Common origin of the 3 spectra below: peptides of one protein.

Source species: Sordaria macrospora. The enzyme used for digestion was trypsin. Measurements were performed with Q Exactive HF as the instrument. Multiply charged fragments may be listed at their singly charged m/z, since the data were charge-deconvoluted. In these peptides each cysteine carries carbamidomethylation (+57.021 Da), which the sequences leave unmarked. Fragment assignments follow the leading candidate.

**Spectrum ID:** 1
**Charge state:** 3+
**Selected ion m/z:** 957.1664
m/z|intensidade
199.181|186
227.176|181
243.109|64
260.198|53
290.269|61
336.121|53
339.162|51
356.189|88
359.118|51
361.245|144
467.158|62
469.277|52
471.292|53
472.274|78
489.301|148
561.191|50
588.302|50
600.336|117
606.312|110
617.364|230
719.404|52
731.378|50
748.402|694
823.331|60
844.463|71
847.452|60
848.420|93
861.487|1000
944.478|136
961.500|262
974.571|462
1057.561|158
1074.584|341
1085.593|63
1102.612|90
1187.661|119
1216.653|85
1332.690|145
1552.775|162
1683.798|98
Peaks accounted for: 260.198 y2, 361.245 y3, 489.301 y4, 617.364 y5, 748.402 y6, 861.487 y7, 974.571 y8, 1102.612 y9, 227.176 b2, 606.312 b5, 719.404 b6, 847.452 b7, 961.500 b8, 1074.584 b9, 1187.661 b10, 471.292 y4-H2O, 472.274 y4-NH3, 600.336 y5-NH3, 731.378 y6-NH3, 844.463 y7-NH3, 1085.593 y9-NH3, 588.302 b5-H2O, 944.478 b8-NH3, 1057.561 b9-NH3, 199.181 a2, 243.109 internal QN, 336.121 internal GYD, 467.158 internal MGYD, 469.277 internal LQNI
Possible peptides:
#1 LLYDTLQNILMGYDNQIIMQQTLK (99%)

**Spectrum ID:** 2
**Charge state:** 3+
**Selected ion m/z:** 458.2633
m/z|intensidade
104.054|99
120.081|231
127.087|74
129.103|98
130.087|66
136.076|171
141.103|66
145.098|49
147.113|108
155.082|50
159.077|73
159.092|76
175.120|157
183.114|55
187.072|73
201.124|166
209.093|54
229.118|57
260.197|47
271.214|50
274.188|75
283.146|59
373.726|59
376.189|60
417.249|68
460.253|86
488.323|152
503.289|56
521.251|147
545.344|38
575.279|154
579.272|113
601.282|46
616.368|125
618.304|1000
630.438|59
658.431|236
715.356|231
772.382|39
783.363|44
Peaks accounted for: 175.120 y1, 521.251 y5, 618.304 y6, 715.356 y7, 772.382 y8, 488.323 b4, 658.431 b6, 601.282 y6-NH3, 630.438 a6, 127.087 internal GP-CO, 155.082 internal GP, 159.077 internal SA, 417.249 internal VFIG, 104.054 imm M, 120.081 imm F
Possible peptides:
#1 KIVFIGPPGSAMR (99%)

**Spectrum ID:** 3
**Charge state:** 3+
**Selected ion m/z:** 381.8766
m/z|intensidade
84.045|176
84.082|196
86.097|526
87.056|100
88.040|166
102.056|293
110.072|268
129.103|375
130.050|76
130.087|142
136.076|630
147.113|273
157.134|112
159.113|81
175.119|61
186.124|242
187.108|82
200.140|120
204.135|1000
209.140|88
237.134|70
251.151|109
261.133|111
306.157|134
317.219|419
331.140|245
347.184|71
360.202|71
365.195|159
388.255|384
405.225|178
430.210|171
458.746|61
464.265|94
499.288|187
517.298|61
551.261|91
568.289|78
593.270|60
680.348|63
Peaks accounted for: 147.113 y1, 204.135 y2, 317.219 y3, 159.113 y3++, 388.255 y4, 517.298 y5, 458.746 y8++, 365.195 b3, 464.265 b4, 129.103 y1-H2O, 130.087 y1-NH3, 186.124 y2-H2O, 187.108 y2-NH3, 499.288 y5-H2O, 347.184 b3-H2O, 87.056 a1, 200.140 a2, 209.140 internal HV-CO, 237.134 internal HV, 251.151 internal IH, 84.045 imm E-H2O, 84.082 imm K-NH3, 86.097 imm L/I, 102.056 imm E, 110.072 imm H, 136.076 imm Y
Possible peptides:
#1 NIHVYEAIGK (99%)

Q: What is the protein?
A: Biotin carboxylase (SMACR_09567, A0A8S8ZG96).